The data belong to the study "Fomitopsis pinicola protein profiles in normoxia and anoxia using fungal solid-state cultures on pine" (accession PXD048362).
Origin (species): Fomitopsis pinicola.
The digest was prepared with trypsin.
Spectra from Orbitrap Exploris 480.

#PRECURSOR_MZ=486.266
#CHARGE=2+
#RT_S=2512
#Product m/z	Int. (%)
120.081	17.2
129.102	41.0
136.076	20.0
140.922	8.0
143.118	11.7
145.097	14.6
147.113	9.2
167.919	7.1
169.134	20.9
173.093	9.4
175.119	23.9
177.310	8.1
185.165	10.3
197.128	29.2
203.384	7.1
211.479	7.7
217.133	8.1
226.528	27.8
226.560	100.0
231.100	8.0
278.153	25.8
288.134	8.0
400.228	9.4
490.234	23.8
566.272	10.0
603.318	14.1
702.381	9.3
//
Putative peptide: ATPVIPDMK
Confidence in the match: high, 99%
PTMs: none | Elemental formula: C43H74N10O13S | Calculated monoisotopic mass: 970.5158 Da | Share of listed intensity explained: 32% | Neutral mass: 970.517 Da | Order not shown by the fragments: A1-T2, P6-D7
Identified fragments: y1-H2O = 129.102 | y2 = 278.153 | y4 = 490.234 | a2 = 145.097 | y5 = 603.318 | b2 = 173.093 | y7 2+ = 400.228 | y6 = 702.381 | y1 = 147.113